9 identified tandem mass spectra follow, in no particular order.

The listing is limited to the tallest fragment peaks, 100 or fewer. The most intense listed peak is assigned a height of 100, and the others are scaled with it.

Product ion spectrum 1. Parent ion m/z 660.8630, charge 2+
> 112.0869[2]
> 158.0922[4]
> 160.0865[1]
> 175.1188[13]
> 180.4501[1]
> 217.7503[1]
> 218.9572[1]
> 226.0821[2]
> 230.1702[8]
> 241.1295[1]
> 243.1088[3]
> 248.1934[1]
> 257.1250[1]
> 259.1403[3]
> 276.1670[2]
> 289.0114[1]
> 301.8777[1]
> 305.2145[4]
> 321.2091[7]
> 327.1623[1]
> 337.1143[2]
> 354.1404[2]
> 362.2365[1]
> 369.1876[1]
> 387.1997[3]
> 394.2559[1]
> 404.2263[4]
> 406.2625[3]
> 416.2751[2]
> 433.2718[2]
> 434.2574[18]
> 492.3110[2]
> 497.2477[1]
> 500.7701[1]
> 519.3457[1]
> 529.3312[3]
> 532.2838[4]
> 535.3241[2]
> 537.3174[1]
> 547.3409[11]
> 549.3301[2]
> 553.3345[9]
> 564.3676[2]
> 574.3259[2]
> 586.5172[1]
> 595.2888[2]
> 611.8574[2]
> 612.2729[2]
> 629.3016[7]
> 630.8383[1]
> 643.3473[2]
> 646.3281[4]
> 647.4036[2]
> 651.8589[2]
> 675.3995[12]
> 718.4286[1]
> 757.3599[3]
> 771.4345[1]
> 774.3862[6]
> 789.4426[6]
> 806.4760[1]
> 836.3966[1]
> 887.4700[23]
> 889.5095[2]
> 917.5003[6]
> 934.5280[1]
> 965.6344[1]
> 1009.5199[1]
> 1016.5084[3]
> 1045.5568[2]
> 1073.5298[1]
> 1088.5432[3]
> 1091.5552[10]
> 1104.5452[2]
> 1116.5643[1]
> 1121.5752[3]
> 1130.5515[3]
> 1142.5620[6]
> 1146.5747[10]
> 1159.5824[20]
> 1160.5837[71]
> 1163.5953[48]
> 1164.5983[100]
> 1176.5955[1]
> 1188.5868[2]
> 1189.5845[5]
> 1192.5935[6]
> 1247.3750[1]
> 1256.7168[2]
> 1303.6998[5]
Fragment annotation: y1 +R at 175.1188; y2 +T at 276.1670; y3 +Q at 404.2263; y4 +Q at 532.2838; y5 +N at 646.3281; y6 +Q at 774.3862; y7 +L at 887.4700; b1 +[TMTpro]-E at 434.2574; b2 +L at 547.3409; b3 +Q at 675.3995; b4 +N at 789.4426; b5 +Q at 917.5003; b6 +Q at 1045.5568; y1-NH3 at 158.0922; y2-NH3 at 259.1403; y3-NH3 at 387.1997; y5-NH3 at 629.3016; y6-NH3 at 757.3599; b2-H2O at 529.3312; b4-H2O at 771.4345; a1 at 406.2625; a2 at 519.3457; a3 at 647.4036; a5 at 889.5095; precursor-H2O++ at 651.8589; R-NH3 immonium at 112.0869; cleaved tag at 305.2145
ID: [TMTpro]-ELQNQQTR (0.99)
PTMs: a TMTpro tag on the N-terminus | Matched intensity: 28% | Residues whose order the peaks leave open: none

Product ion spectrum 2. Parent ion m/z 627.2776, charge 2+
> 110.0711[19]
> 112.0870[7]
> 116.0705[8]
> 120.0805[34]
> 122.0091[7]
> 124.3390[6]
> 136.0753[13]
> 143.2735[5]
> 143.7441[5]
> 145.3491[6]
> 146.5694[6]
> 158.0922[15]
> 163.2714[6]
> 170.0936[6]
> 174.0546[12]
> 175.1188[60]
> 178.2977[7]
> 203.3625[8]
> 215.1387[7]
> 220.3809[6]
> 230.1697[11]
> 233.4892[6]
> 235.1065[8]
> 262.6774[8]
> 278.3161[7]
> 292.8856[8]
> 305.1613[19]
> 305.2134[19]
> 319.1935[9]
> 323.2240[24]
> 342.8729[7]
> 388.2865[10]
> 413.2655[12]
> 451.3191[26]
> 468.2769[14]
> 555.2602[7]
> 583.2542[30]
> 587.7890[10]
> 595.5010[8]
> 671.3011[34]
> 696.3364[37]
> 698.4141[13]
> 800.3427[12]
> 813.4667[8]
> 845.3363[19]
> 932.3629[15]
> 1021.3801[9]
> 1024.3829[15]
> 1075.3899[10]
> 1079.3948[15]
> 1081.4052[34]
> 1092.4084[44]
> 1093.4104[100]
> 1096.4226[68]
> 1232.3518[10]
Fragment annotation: y1 +R at 175.1188; y5 at 671.3011; y6 +E at 800.3427; b2 +[+304.2071]-C[+45.9877]E at 583.2542; b3 +L at 696.3364; b4 +C[+45.9877] at 845.3363; b5 +S at 932.3629; y1-NH3 at 158.0922; y2-NH3 at 305.1613; a2 at 555.2602; R-NH3 immonium at 112.0870; F immonium at 120.0805; cleaved tag at 305.2134
ID: [+304.2071]-C[+45.9877]ELC[+45.9877]SFR (0.90)

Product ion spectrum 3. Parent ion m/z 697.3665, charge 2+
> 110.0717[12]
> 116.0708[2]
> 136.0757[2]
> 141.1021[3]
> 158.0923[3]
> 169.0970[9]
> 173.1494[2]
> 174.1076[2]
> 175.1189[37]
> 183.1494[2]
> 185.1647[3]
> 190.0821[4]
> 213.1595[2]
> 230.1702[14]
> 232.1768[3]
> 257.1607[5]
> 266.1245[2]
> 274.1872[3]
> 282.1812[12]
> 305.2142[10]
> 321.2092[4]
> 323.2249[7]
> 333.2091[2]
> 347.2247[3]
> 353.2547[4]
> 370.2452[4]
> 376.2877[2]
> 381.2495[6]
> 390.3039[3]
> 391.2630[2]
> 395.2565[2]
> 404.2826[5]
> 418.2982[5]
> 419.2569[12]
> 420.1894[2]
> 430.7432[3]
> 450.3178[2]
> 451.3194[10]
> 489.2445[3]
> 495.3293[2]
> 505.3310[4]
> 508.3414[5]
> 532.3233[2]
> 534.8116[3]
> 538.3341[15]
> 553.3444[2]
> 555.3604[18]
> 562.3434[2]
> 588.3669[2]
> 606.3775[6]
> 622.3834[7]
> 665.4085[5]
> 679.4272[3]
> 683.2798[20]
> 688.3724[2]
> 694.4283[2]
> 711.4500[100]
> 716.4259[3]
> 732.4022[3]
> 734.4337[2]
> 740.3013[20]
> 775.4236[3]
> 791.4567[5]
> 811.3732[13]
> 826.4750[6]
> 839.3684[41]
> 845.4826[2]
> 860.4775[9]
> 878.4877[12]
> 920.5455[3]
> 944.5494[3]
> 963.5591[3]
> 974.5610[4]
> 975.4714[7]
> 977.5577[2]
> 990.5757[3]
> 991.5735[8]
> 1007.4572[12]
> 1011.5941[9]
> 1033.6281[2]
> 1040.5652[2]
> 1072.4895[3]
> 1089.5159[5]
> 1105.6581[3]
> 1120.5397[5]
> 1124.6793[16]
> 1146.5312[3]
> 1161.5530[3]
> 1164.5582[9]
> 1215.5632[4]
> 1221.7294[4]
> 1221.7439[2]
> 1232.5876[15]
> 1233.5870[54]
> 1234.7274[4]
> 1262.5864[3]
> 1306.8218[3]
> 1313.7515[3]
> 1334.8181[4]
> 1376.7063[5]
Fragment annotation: y1 +R at 175.1189; y2 +V at 274.1872; y5 +PAL at 555.3604; y7 +GV at 711.4500; y8 +D at 826.4750; y9 +C[+45.9877] at 975.4714; b1 +[+304.2071]-N at 419.2569; b3 +C[+45.9877]D at 683.2798; b4 +G at 740.3013; b5 +V at 839.3684; b7 +PA at 1007.4572; b8 +L at 1120.5397; y1-NH3 at 158.0923; y2-NH3 at 257.1607; y3-NH3 at 370.2452; y5-NH3 at 538.3341; y7-NH3 at 694.4283; a1 at 391.2630; a5 at 811.3732; internal PA-CO at 141.1021; internal PA at 169.0970; internal LV-CO at 185.1647; internal LV at 213.1595; internal PAL at 282.1812; internal VPAL at 381.2495; cleaved tag at 305.2142
ID: [+304.2071]-NC[+45.9877]DGVPALVR (0.90)

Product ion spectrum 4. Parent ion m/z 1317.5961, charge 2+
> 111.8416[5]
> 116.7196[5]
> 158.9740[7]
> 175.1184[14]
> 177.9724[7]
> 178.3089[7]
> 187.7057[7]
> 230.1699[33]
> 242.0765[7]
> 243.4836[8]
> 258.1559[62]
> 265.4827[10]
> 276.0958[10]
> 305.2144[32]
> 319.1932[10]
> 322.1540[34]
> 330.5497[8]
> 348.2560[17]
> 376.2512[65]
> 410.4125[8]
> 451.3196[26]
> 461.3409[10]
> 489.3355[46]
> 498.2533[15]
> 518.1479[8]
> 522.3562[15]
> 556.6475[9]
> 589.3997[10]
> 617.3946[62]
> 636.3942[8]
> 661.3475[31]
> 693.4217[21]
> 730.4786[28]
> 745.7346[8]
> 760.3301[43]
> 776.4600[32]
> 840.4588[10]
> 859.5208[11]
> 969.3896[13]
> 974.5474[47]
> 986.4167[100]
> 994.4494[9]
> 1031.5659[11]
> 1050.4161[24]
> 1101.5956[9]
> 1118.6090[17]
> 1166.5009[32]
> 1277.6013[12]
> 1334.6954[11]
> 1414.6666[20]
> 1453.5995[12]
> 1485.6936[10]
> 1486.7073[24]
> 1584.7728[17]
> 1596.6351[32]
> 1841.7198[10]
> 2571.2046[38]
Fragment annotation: y1 +R at 175.1184; y2 +M[+15.9949] at 322.1540; y9 at 1050.4161; b1 +[+304.2071]-A at 376.2512; b2 +L at 489.3355; b3 +Q at 617.3946; b4 +L at 730.4786; b5 +E at 859.5208; b6 +D at 974.5474; b7 +G at 1031.5659; b8 +S at 1118.6090; b10 +FC[+45.9877] at 1414.6666; b11 +A at 1485.6936; b12 +V at 1584.7728; y2-CH4SO at 258.1559; y9-CH4SO at 986.4167; y15-CH4SO at 1596.6351; a1 at 348.2560; a2 at 461.3409; a3 at 589.3997; cleaved tag at 305.2144
ID: [+304.2071]-ALQLEDGSFC[+45.9877]AVPEGSENDM[+15.9949]R (0.90)

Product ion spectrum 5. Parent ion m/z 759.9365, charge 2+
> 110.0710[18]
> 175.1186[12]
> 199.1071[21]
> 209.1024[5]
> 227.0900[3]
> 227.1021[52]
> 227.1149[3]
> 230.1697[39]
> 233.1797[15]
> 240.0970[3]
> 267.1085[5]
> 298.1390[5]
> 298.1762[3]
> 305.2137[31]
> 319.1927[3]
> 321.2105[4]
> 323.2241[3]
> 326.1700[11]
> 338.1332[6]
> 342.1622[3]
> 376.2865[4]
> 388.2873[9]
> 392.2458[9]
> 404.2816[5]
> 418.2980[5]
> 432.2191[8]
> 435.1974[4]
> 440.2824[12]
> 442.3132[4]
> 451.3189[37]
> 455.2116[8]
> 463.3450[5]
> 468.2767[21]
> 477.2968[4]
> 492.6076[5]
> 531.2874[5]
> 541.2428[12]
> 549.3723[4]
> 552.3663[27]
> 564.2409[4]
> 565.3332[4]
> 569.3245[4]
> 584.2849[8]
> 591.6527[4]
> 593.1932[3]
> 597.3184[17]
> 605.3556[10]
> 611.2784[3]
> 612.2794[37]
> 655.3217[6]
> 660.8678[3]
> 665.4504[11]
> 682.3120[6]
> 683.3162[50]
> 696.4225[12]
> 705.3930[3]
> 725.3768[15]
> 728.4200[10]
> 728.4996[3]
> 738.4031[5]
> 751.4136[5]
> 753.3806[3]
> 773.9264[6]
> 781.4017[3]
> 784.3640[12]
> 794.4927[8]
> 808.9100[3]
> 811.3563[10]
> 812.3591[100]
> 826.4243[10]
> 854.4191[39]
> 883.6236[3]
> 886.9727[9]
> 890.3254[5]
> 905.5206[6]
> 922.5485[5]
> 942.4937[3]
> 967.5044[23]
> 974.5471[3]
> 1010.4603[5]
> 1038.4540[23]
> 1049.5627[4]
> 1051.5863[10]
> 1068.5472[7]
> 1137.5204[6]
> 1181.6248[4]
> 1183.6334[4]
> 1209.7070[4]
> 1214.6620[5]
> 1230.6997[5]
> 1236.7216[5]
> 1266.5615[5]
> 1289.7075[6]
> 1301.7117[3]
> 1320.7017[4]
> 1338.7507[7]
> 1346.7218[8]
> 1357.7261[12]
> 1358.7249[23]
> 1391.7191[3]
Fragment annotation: y1 +K[TMTpro] at 451.3189; y2 +T at 552.3663; y3 +I at 665.4504; y4 +E at 794.4927; y5 +Q at 922.5485; y6 +E at 1051.5863; b1 +[TMTpro]-Y at 468.2767; b2 +E at 597.3184; b3 +Q at 725.3768; b4 +E at 854.4191; b5 +I at 967.5044; b6 +T at 1068.5472; y5-NH3 at 905.5206; a1 at 440.2824; a2 at 569.3245; a4 at 826.4243; cleaved tag at 305.2137
ID: [TMTpro]-YEQEITK[TMTpro] (0.99)
PTMs: a TMTpro tag on the N-terminus and a TMTpro tag on K7 | Matched intensity: 27% | Residues whose order the peaks leave open: none

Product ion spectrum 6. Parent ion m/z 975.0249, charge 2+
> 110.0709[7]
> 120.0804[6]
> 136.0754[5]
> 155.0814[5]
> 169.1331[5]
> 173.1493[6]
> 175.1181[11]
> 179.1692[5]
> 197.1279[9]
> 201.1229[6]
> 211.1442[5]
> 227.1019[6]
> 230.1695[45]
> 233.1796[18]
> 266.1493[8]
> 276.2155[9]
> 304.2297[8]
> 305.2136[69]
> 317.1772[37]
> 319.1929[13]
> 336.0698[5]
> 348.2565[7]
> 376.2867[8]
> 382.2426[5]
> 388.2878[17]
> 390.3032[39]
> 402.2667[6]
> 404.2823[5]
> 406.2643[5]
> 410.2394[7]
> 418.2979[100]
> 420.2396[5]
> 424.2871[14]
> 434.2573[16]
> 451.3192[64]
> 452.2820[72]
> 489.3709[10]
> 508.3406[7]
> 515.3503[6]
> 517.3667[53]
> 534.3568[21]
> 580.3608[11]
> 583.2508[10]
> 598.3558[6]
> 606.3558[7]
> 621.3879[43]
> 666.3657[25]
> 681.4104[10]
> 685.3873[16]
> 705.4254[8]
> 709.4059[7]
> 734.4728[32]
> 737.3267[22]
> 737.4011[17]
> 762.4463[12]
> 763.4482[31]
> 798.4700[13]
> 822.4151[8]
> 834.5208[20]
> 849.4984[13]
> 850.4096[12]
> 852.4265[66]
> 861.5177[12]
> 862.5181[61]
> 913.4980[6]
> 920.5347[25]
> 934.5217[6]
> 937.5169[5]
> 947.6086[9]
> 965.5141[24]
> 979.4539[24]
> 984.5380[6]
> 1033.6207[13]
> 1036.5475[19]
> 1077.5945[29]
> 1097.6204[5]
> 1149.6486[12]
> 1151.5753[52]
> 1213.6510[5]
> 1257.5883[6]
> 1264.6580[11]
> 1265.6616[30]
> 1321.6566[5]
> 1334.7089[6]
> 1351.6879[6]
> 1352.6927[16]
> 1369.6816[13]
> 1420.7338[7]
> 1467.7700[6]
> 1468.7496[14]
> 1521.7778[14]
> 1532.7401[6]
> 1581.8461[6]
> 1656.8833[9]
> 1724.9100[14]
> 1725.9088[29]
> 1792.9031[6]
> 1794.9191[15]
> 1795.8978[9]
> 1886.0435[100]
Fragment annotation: y1 +K[+304.2071] at 451.3192; y2 +M[+15.9949] at 598.3558; y3 +S at 685.3873; y4 +I at 798.4700; y5 +D at 913.4980; y6 +A at 984.5380; y7 +I at 1097.6204; b1 +[+304.2071]-L at 418.2979; b2 +V at 517.3667; b3 +C[+45.9877] at 666.3657; b4 +A at 737.4011; b5 +D at 852.4265; b6 +I at 965.5141; b7 +A at 1036.5475; b8 +D at 1151.5753; b9 +I at 1264.6580; b10 +S at 1351.6879; y2-CH4SO at 534.3568; y3-CH4SO at 621.3879; y4-CH4SO at 734.4728; y5-CH4SO at 849.4984; y6-CH4SO at 920.5347; y7-CH4SO at 1033.6207; y9-H2O at 1265.6616; a1 at 390.3032; a2 at 489.3709; a4 at 709.4059; a6 at 937.5169; internal C[+45.9877]AD at 336.0698; cleaved tag at 305.2136
ID: [+304.2071]-LVC[+45.9877]ADIADISM[+15.9949]K[+304.2071] (0.90)

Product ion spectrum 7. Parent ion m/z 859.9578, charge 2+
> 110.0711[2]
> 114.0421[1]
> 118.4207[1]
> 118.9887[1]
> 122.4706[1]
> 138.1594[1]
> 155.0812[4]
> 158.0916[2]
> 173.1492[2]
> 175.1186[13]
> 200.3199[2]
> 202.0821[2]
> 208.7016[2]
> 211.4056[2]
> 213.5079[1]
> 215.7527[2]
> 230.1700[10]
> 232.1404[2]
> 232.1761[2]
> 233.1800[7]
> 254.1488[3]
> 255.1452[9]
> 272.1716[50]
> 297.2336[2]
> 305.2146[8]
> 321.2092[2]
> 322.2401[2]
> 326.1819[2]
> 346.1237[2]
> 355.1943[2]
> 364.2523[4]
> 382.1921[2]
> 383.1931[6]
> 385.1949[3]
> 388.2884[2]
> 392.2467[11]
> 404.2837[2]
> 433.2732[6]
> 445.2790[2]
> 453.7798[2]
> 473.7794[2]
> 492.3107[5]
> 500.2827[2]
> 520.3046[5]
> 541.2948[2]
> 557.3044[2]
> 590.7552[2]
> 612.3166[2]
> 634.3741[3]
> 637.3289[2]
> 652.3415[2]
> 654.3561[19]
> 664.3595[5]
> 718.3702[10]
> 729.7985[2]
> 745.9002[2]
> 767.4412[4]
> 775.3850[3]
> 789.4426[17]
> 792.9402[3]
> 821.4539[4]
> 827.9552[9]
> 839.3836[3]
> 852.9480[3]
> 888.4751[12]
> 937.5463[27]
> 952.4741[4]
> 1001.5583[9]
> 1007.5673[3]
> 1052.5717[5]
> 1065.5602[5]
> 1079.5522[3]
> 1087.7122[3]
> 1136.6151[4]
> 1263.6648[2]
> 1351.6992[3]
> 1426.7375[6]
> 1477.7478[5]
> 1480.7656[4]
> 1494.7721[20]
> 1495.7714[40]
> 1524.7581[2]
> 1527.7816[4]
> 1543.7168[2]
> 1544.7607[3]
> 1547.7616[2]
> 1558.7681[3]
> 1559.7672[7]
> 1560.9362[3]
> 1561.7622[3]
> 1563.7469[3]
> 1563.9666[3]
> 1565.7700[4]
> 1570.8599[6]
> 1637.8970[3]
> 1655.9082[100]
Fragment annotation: y1 +R at 175.1186; y2 +P at 272.1716; y4 +VE at 500.2827; y5 +G at 557.3044; y6 +P at 654.3561; y7 +I at 767.4412; y9 +GL at 937.5463; y10 +D at 1052.5717; b1 +[TMTpro]-S at 392.2467; b2 +Q at 520.3046; b5 +M[Oxidation]DG at 839.3836; b6 +L at 952.4741; b7 +I at 1065.5602; y1-NH3 at 158.0916; y2-NH3 at 255.1452; y6-NH3 at 637.3289; y12-CH4SO at 1263.6648; b4-CH4SO at 718.3702; b5-CH4SO at 775.3850; b6-CH4SO at 888.4751; b7-CH4SO at 1001.5583; b12-NH3 at 1527.7816; a1 at 364.2523; a2 at 492.3107; precursor-CH4SO++ at 827.9552; internal PGV at 254.1488; internal PGVE at 383.1931; cleaved tag at 305.2146
ID: [TMTpro]-SQM[Oxidation]DGLIPGVEPR (0.99)
PTMs: a TMTpro tag on the N-terminus and oxidation on M3 | Matched intensity: 40% | Residues whose order the peaks leave open: V10-E11

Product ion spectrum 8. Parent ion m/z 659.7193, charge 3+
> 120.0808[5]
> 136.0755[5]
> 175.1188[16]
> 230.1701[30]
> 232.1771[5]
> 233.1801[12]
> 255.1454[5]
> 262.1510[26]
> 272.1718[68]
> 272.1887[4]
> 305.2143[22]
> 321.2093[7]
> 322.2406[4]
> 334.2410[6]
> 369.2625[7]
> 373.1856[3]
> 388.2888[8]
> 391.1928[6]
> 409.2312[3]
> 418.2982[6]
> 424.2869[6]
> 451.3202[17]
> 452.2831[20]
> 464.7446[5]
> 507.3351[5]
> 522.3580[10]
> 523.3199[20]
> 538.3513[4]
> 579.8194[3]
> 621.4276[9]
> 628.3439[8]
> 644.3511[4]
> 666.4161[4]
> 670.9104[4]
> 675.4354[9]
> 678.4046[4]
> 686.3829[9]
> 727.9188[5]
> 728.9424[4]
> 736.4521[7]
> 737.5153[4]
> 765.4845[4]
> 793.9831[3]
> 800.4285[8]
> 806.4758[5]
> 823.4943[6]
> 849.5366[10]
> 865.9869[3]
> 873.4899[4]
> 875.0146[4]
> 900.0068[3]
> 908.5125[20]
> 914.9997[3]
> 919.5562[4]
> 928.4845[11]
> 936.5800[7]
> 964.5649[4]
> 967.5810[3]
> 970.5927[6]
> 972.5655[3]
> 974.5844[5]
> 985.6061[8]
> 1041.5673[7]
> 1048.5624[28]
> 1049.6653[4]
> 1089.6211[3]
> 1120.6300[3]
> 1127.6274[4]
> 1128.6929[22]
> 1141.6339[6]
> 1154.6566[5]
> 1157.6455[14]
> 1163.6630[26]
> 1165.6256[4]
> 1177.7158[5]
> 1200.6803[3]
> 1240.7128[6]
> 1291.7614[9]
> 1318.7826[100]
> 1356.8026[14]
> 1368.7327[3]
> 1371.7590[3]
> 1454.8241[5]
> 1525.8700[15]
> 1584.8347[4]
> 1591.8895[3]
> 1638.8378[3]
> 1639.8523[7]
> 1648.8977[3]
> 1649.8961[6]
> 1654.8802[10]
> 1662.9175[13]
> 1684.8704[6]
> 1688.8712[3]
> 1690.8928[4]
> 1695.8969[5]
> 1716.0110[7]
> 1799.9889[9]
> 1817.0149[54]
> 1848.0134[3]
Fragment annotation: y1 +R at 175.1188; y2 +S at 262.1510; y3 +E at 391.1928; y4 +K[TMTpro] at 823.4943; y5 +I at 936.5800; y6 +L at 1049.6653; y7 +Q at 1177.7158; y8 +N at 1291.7614; y9 +Y at 1454.8241; y9++ at 727.9188; y10 +A at 1525.8700; b1 +[TMTpro]-F at 452.2831; b2 +A at 523.3199; b3 +Y at 686.3829; b4 +N at 800.4285; b5 +Q at 928.4845; b6 +L at 1041.5673; b7 +I at 1154.6566; b8++ +K[TMTpro] at 793.9831; b9 +E at 1716.0110; y3-H2O at 373.1856; y4-NH3 at 806.4758; y5-NH3 at 919.5562; a1 at 424.2869; internal IK[TMTpro]E at 675.4354; F immonium at 120.0808; Y immonium at 136.0755; cleaved tag at 305.2143
ID: [TMTpro]-FAYNQLIK[TMTpro]ESR (0.99)
PTMs: a TMTpro tag on the N-terminus and a TMTpro tag on K8 | Matched intensity: 26% | Residues whose order the peaks leave open: none

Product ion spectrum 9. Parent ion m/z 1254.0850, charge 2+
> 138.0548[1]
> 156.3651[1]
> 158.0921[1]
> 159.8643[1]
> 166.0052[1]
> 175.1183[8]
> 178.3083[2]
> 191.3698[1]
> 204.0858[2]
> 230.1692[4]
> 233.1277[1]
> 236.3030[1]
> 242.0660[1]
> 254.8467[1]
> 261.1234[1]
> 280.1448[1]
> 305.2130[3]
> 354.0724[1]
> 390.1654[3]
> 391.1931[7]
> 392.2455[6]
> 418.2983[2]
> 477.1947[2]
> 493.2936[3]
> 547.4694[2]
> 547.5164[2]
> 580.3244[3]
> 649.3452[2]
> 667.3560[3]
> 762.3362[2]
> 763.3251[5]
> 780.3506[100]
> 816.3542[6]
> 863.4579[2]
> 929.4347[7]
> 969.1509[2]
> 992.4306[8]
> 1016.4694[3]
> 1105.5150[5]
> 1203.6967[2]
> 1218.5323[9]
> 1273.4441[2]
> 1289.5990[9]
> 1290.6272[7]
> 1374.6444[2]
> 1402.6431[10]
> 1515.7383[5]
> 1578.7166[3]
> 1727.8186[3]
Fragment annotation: y1 +R at 175.1183; y3 +SE at 391.1931; y6 +PYE at 780.3506; y8 +PD at 992.4306; y9 +L at 1105.5150; y14 at 1578.7166; b1 +[+304.2071]-S at 392.2455; b2 +T at 493.2936; b3 +S at 580.3244; b4 +S at 667.3560; b5 +C[+45.9877] at 816.3542; b6 +I at 929.4347; b7 +S at 1016.4694; b9 +SD at 1218.5323; b11 +AL at 1402.6431; b12 +L at 1515.7383; b14 +PD at 1727.8186; y1-NH3 at 158.0921; y6-H2O at 762.3362; y6-NH3 at 763.3251; b4-H2O at 649.3452; internal PY-CO at 233.1277; internal PY at 261.1234; internal PYE at 390.1654; internal PYES at 477.1947; cleaved tag at 305.2130
ID: [+304.2071]-STSSC[+45.9877]ISSDALLPDPYESER (0.90)

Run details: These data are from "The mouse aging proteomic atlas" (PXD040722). The sample analysed here came from Mus musculus. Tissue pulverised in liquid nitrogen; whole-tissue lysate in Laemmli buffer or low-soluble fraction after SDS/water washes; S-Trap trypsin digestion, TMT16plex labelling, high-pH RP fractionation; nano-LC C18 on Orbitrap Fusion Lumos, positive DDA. Proteins were proteolysed with trypsin. Instrument of acquisition: Orbitrap Fusion Lumos.